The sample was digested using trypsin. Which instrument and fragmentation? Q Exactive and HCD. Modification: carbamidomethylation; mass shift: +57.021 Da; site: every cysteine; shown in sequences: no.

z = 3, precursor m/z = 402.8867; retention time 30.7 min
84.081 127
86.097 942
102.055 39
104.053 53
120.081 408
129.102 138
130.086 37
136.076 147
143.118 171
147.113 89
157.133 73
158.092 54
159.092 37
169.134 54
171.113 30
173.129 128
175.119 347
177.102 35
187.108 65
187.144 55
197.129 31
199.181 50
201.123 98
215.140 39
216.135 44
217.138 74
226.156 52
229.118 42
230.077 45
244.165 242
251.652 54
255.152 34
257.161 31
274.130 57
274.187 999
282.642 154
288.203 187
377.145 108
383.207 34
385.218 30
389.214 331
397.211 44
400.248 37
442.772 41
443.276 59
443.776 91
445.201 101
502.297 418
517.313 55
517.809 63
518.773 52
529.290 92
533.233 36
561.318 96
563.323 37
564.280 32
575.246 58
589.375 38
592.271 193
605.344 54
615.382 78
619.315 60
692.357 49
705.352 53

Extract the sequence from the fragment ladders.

Since the precursor at m/z 402.8867 has charge 3+, its neutral mass is 1205.638 Da.

y series, reading in from the C-terminus, initial value water plus a proton (19.018):
y1 175.119: +156.101 = R
y2 274.187: +99.068 = V
y3 389.214: +115.027 = D
y4 502.297: +113.083 = L/I
y5 615.382: +113.085 = L/I
Step from the final y ion to the whole peptide (MH+): 591.26 = a gap, left open

b ions, from the N-terminus, starting at a proton (1.007):
b2 216.135: +215.128 = a gap that fits K + S (order open)
b4 445.201: +229.066 = a gap that fits D + N (order open)
b5 592.271: +147.070 = F
b6 705.352: +113.081 = L/I

So far the sequence reads <gap 215.128><gap 229.066>FLLDVR, with masses in place of the unread parts. L = Leu or Ile.

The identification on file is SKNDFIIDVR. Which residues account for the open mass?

- SK: calculated 215.127, observed 215.128
- ND: calculated 229.070, observed 229.066
Peptide mass: 1205.640 Da (calculated).

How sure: very high, 99%
Peaks accounted for:
84.081: imm(K-NH3)
86.097: imm(L/I)
120.081: imm(F)
158.092: y1-NH3
175.119: y1
201.123: int. ID-CO
216.135: b2
229.118: int. ID
230.077: int. ND
251.652: y4²⁺
257.161: y2-NH3
274.187: y2
377.145: int. NDF
389.214: y3
397.211: p-NH3³⁺
445.201: b4
502.297: y4
564.280: a5
575.246: b5-NH3
592.271: b5
615.382: y5
705.352: b6